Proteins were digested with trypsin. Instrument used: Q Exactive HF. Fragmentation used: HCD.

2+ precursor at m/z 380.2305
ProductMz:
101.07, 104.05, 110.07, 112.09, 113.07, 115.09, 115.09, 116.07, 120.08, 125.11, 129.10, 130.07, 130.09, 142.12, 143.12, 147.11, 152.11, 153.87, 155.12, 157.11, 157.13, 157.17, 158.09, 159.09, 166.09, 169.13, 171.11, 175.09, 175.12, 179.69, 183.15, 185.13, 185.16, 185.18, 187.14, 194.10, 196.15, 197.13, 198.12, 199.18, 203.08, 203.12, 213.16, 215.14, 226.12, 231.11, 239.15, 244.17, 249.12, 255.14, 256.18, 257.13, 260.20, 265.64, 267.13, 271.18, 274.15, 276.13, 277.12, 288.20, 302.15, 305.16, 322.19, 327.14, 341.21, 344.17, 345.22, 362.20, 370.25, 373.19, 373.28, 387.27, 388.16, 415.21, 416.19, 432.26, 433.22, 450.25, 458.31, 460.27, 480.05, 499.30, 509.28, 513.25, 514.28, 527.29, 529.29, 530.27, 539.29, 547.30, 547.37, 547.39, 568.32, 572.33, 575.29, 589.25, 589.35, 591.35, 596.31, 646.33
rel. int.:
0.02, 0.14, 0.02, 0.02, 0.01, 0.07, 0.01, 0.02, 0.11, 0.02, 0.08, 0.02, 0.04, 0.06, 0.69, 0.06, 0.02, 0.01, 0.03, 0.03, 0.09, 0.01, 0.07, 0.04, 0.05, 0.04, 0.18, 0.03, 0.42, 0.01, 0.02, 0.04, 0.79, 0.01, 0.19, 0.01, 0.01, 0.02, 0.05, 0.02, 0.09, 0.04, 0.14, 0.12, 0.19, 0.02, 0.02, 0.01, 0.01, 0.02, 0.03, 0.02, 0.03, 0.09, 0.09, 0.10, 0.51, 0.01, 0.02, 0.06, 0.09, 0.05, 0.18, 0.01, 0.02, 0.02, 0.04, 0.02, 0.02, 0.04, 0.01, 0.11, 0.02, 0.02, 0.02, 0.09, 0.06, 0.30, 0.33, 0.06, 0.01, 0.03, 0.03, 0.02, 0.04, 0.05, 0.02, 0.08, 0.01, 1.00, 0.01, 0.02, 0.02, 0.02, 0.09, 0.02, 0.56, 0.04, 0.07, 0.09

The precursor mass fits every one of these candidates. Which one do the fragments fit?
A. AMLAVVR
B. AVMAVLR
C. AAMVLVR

Answer B: AVMAVLR.

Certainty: 0.99
Peak annotations:
175.12	y1
288.20	y2
387.27	y3
458.31	y4
589.35	y5
171.11	b2
302.15	b3
373.19	b4
157.11	y1-H2O
158.09	y1-NH3
271.18	y2-NH3
370.25	y3-NH3
572.33	y5-NH3
143.12	a2
104.05	imm. M
112.09	imm. R-NH3